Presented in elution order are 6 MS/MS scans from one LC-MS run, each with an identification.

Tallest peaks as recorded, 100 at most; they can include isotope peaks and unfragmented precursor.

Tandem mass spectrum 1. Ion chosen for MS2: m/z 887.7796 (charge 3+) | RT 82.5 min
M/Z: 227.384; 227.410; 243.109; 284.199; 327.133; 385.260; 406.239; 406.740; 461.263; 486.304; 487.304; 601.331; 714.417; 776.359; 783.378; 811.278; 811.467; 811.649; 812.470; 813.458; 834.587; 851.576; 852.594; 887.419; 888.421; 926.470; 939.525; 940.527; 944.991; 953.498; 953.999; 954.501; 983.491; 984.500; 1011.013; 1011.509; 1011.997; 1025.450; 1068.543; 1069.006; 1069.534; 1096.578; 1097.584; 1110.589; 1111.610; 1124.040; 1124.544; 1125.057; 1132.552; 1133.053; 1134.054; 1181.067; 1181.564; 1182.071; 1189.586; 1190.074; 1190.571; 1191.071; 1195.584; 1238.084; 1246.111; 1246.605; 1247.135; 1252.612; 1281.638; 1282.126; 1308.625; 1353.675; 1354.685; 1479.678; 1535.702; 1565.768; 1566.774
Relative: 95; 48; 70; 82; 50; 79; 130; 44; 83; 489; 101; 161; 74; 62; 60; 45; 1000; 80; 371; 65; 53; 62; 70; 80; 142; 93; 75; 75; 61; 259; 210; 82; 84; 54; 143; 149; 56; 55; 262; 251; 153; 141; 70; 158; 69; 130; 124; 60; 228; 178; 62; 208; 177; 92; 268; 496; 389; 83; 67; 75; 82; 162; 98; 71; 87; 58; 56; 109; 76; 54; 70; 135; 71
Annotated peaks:
y3: 385.260
y4: 486.304
y5: 601.331
y6: 714.417
y7: 811.467
y7^2: 406.239
y8: 939.525
y10: 1110.589
y12: 1353.675
y14: 1565.768
y14^2: 783.378
y17^2: 953.498
y18^2: 1011.013
y19^2: 1068.543
y20^2: 1132.552
y21^2: 1189.586
y22^2: 1246.111
y23^2: 1281.638
b3: 284.199
b9: 983.491
b10: 1096.578
b14^2: 776.359
y8-H2O^2: 461.263
y17-NH3^2: 944.991
y20-NH3^2: 1124.040
y21-NH3^2: 1181.067
internal NQ: 243.109
internal PDN: 327.133
y7^2 isotope: 406.740
y4 isotope: 487.304
y7 isotope: 812.470
y8 isotope: 940.527
y17^2 isotope: 953.999
y17^2 2nd isotope: 954.501
b9 isotope: 984.500
y18^2 isotope: 1011.509
b10 isotope: 1097.584
y20-NH3^2 isotope: 1124.544
y20^2 isotope: 1133.053
y21-NH3^2 isotope: 1181.564
y21-NH3^2 2nd isotope: 1182.071
y22^2 isotope: 1246.605
y12 isotope: 1354.685
y14 isotope: 1566.774
Likeliest peptide: VAINQDDARIPDNEGNQPIDTPIR
Chance of being right: 99%
Mods: none
Precursor error: +0.6 ppm
From protein: Pyrrolidone-carboxylate peptidase (pcp, Q04L55)
Observed mass: 2660.317 Da

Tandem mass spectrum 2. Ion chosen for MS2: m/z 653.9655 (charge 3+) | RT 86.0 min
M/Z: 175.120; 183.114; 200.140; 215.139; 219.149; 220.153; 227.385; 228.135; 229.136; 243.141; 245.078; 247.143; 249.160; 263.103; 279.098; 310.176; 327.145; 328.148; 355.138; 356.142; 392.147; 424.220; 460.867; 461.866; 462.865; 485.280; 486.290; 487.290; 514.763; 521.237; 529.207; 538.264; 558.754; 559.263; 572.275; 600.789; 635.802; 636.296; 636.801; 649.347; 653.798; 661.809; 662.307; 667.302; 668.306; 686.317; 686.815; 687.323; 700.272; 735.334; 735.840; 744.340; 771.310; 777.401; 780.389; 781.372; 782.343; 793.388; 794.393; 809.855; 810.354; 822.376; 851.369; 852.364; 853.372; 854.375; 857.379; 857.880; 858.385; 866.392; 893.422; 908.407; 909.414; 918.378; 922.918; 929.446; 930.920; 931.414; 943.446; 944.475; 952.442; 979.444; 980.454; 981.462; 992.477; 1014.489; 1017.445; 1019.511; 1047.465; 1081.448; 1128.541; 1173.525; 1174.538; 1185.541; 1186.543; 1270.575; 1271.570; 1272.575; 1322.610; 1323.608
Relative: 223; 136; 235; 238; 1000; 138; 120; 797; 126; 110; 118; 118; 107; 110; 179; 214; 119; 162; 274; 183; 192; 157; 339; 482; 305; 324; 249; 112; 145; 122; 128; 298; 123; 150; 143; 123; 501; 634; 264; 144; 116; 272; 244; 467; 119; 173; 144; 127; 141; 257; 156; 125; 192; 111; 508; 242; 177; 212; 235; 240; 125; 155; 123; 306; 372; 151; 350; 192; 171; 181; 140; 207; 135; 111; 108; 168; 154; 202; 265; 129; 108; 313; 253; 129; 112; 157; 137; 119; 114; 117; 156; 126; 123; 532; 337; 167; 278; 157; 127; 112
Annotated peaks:
y2: 310.176
y3: 424.220
y4: 538.264
y5: 667.302
y6: 780.389
y7: 943.446
y8: 1014.489
y9: 1128.541
y10: 1185.541
y11: 1322.610
y11^2: 661.809
y12^2: 735.334
y14^2: 857.379
y15^2: 930.920
b2: 247.143
b9: 1017.445
y4-NH3: 521.237
a2: 219.149
internal FDE: 392.147
internal DEFH: 529.207
a2 isotope: 220.153
y11^2 isotope: 662.307
y5 isotope: 668.306
y12^2 isotope: 735.840
y14^2 isotope: 857.880
y14^2 2nd isotope: 858.385
y15^2 isotope: 931.414
y10 isotope: 1186.543
y11 isotope: 1323.608
Likeliest peptide: VFDEFHGNAYLENNYK
Chance of being right: 99%
Mods: none
Precursor error: -2.7 ppm
From protein: Pneumococcal histidine triad protein E (phtE, A0A0H2ZNY2)
Observed mass: 1958.875 Da

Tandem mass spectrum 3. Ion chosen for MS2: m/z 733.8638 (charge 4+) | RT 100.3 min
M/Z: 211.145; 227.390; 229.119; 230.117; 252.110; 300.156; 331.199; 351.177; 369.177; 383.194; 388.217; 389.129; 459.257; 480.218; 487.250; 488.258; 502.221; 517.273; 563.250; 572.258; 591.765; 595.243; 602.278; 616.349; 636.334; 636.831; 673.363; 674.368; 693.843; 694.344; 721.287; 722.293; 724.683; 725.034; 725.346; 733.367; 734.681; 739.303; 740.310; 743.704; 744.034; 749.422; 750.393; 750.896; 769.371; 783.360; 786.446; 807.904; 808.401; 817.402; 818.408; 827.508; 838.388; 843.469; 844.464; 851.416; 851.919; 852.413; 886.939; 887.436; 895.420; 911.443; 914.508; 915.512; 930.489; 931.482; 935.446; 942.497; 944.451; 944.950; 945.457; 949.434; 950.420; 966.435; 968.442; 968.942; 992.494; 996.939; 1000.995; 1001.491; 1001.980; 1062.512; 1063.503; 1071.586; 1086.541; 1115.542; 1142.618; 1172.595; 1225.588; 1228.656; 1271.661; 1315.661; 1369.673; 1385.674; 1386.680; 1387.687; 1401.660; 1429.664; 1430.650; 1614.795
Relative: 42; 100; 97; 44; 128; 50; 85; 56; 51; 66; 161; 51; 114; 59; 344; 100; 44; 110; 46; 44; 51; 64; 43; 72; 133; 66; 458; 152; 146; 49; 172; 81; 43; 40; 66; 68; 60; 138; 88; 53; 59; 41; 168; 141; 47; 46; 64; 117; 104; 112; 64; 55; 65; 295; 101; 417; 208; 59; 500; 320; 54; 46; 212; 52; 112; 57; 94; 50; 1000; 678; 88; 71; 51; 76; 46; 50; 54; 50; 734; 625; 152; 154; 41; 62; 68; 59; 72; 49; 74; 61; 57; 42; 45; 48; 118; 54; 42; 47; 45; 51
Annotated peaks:
y4: 517.273
y5: 616.349
y6: 673.363
y7: 786.446
y8: 843.469
y9: 914.508
y13: 1228.656
b3: 300.156
b8: 949.434
b9: 1062.512
b10: 1225.588
y6 isotope: 674.368
y9 isotope: 915.512
Likeliest peptide: VAEEYKDNIYYTQSGSGIAGLGVNIDR
Chance of being right: 90%
Mods: none
Precursor error: +0.4 ppm
From protein: Oligopeptide-binding protein AmiA (amiA, P18791)
Observed mass: 2931.426 Da

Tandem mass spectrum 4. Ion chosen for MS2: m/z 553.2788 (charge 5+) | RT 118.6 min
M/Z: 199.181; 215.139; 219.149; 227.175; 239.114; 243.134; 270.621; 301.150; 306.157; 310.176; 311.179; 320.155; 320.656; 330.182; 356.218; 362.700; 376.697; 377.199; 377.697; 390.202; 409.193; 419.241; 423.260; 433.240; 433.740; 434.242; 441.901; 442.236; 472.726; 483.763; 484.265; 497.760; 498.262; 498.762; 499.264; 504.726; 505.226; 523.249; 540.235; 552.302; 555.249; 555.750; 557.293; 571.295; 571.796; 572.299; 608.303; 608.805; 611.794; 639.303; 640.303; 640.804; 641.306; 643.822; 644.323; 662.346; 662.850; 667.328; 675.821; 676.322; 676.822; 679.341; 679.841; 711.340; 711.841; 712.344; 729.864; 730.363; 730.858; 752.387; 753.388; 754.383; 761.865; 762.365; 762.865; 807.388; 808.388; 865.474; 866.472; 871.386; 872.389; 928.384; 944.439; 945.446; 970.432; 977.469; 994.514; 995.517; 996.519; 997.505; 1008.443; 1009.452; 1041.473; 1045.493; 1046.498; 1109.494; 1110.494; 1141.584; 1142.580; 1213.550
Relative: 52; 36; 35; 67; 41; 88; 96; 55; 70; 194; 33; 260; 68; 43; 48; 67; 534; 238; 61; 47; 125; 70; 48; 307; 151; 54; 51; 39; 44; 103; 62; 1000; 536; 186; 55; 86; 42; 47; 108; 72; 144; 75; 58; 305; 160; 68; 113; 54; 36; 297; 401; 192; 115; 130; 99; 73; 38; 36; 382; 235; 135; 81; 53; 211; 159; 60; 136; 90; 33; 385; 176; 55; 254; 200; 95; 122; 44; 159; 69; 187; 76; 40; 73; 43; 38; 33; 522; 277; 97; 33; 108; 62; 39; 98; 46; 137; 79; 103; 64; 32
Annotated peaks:
y2: 310.176
y3: 423.260
y5: 667.328
y7: 871.386
y8: 1008.443
y8^2: 504.726
y9: 1109.494
y9^2: 555.249
y10^2: 611.794
y11^2: 640.303
y12^2: 675.821
y13^2: 711.340
y14^2: 761.865
b3: 409.193
b4: 540.235
b4^2: 270.621
b5: 639.303
b5^2: 320.155
b6: 752.387
b6^2: 376.697
b7: 865.474
b7^2: 433.240
b8: 994.514
b8^2: 497.760
b9: 1141.584
b9^2: 571.295
y7-CH4SO: 807.388
y8-CH4SO^2: 472.726
y9-CH4SO: 1045.493
y9-CH4SO^2: 523.249
y11-CH4SO^2: 608.303
y12-CH4SO^2: 643.822
y13-CH4SO^2: 679.341
y14-CH4SO^2: 729.864
b11-H2O^2: 662.346
internal LL-CO: 199.181
internal IT: 215.139
internal LL: 227.175
internal TH: 239.114
internal LE: 243.134
internal TAAG: 301.150
internal LLE: 356.218
internal LEF: 390.202
y2 isotope: 311.179
b5^2 isotope: 320.656
b6^2 isotope: 377.199
b6^2 2nd isotope: 377.697
b7^2 isotope: 433.740
b7^2 2nd isotope: 434.242
b8^2 isotope: 498.262
b8^2 2nd isotope: 498.762
b8^2 3rd isotope: 499.264
y8^2 isotope: 505.226
y9^2 isotope: 555.750
b9^2 isotope: 571.796
b9^2 2nd isotope: 572.299
y11-CH4SO^2 isotope: 608.805
y11^2 isotope: 640.804
y11^2 2nd isotope: 641.306
y12-CH4SO^2 isotope: 644.323
b11-H2O^2 isotope: 662.850
y12^2 isotope: 676.322
y12^2 2nd isotope: 676.822
y13-CH4SO^2 isotope: 679.841
y13^2 isotope: 711.841
y13^2 2nd isotope: 712.344
y14-CH4SO^2 isotope: 730.363
b6 isotope: 753.388
y14^2 isotope: 762.365
y14^2 2nd isotope: 762.865
y7-CH4SO isotope: 808.388
b7 isotope: 866.472
y7 isotope: 872.389
b8 isotope: 995.517
b8 2nd isotope: 996.519
y8 isotope: 1009.452
y9-CH4SO isotope: 1046.498
y9 isotope: 1110.494
b9 isotope: 1142.580
Likeliest peptide: RDHMVLLEFVTAAGITHGM(+15.99)DELYK
Chance of being right: 99%
Mods: oxidation on M19
Precursor error: +0.3 ppm
From protein: Green fluorescent protein (GFP, P42212)
Observed mass: 2761.358 Da

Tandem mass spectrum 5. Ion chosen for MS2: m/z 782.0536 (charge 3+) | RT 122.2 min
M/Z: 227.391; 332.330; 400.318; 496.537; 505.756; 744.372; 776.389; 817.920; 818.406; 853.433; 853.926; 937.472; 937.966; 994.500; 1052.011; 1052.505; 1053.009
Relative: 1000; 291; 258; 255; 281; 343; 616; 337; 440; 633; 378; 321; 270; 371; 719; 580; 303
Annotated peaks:
y13^2: 744.372
y14^2: 817.920
y15^2: 853.433
y17^2: 937.472
y19^2: 994.500
y20^2: 1052.011
precursor-NH3^3: 776.389
y17^2 isotope: 937.966
y20^2 isotope: 1052.505
y20^2 2nd isotope: 1053.009
Likeliest peptide: QIDGGPAAFDSLQEVAEAVDRR
Chance of being right: 90%
Mods: none
Precursor error: -2.8 ppm
From protein: L-lactate oxidase (lctO, A0A0H2ZRA5)
Observed mass: 2343.139 Da

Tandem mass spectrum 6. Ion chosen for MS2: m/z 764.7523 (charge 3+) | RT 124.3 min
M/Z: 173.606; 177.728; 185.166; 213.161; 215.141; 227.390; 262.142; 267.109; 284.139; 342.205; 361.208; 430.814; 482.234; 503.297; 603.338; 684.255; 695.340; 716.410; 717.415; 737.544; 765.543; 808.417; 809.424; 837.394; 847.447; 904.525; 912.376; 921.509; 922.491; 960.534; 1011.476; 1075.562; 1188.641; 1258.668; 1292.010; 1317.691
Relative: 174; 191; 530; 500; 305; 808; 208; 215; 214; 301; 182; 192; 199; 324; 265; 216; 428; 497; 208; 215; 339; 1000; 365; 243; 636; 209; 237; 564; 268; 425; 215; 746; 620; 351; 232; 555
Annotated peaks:
y2: 262.142
y3: 361.208
y5: 603.338
y6: 716.410
y11: 1258.668
b2: 267.109
b6: 695.340
b7: 808.417
b8: 921.509
internal EIV: 342.205
y6 isotope: 717.415
b7 isotope: 809.424
Likeliest peptide: EHVDTLLIISNNNLLEIVDK
Chance of being right: 90%
Mods: none
Precursor error: -1.0 ppm
From protein: Cell division protein FtsZ (ftsZ, A0A0H2ZNE0)
Observed mass: 2291.235 Da

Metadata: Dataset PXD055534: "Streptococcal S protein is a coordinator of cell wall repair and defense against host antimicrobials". Biological source: Streptococcus pneumoniae D39. Conditions of this sample: strain: D39; material: cell lysate; medium: C+Y medium; time: exponential phase (OD600 0.2); extract: GFP-Trap pull-down. Proteolysis: trypsin. Recorded on Orbitrap Exploris 480.